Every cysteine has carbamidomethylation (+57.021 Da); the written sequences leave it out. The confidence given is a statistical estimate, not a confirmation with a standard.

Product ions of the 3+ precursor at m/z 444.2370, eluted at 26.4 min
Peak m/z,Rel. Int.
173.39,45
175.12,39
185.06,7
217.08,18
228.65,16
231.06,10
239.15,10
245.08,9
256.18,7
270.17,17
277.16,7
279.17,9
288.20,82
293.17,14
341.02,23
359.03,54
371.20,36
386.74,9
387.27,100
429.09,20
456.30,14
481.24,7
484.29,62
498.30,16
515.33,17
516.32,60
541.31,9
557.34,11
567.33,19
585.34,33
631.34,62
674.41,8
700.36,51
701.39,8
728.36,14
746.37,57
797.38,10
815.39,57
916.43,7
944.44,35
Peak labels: 175.12 y1 | 217.08 TD internal | 231.06 DD internal | 239.15 b2-NH3 | 245.08 DE internal | 256.18 b2 | 288.20 y2 | 293.17 b5²⁺ | 371.20 b3 | 387.27 y3 | 456.30 a4 | 484.29 b4 | 498.30 y4-H2O | 516.32 y4 | 557.34 a5 | 567.33 b5-H2O | 585.34 b5 | 631.34 y5 | 700.36 b6 | 728.36 y6-H2O | 746.37 y6 | 797.38 b7-H2O | 815.39 b7 | 944.44 b8
Match: VRDLTDDEVLR
Confidence: near certain
Modifications: none
Molecular formula: C55H95N17O21
Precursor mass error: +0.2 ppm
Intensity explained: 76%
Protein match: Small ribosomal subunit protein uS13 (rpsM, A0A0D8FWZ7)
Residues: 45-55
Protein's organism: Ferrimicrobium acidiphilum
Order taken from the database: V1-R2

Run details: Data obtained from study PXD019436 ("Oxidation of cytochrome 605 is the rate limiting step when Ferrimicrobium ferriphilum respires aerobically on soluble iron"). The material is from Ferrimicrobium acidiphilum DSM 19497. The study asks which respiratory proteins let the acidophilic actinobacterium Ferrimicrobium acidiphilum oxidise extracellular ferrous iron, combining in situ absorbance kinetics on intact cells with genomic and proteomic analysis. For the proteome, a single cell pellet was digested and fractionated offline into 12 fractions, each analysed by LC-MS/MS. Experimental condition: run type: fraction series; strain: DSM 19497; material: cells; fraction: basic reverse phase fraction 04. The enzyme used for digestion was trypsin. Precursors were fragmented using HCD; instrument: Orbitrap Fusion.